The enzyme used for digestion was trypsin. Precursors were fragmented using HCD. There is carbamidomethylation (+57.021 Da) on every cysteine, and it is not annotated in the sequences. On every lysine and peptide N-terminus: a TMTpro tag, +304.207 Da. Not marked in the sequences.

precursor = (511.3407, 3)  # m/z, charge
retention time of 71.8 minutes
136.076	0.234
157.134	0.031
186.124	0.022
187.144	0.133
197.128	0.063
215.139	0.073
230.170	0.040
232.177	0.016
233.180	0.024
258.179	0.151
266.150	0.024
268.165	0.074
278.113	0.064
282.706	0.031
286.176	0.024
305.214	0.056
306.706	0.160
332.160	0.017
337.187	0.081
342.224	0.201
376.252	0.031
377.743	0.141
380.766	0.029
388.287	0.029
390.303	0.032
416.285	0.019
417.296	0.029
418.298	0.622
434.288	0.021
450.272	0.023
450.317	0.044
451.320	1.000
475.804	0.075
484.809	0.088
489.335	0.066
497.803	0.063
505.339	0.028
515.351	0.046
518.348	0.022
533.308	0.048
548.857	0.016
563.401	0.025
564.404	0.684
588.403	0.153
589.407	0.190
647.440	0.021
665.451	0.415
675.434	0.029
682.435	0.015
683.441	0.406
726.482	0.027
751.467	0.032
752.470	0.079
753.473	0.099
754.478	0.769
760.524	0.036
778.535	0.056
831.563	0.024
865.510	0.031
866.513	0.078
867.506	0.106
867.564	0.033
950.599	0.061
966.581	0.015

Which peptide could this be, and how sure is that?
LPPAALTLK
Estimated confidence: 99%
Other contenders: none close

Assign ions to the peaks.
{"187.144": "internal-LT-CO", "197.128": "internal-LT-H2O", "215.139": "internal-LT", "266.150": "internal-PPA", "268.165": "internal-ALT-H2O", "282.706": "y2 2+", "286.176": "internal-ALT", "305.214": "tag ion", "337.187": "internal-PPAA", "380.766": "y4-H2O 2+", "390.303": "a1", "416.285": "y5-H2O 2+", "418.298": "b1", "434.288": "y1-NH3", "450.272": "internal-PPAAL", "451.320": "y1", "505.339": "parent-H2O 3+", "515.351": "b2", "548.857": "y8-H2O 2+", "564.404": "y2", "647.440": "y3-H2O", "665.451": "y3", "683.441": "b4", "726.482": "a5", "754.478": "b5", "760.524": "y4-H2O", "778.535": "y4", "831.563": "y5-H2O", "867.564": "b6", "950.599": "b7-H2O"}

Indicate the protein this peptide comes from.
LYR motif-containing protein 2 (Lyrm2, Q8R033), residues 6 to 14.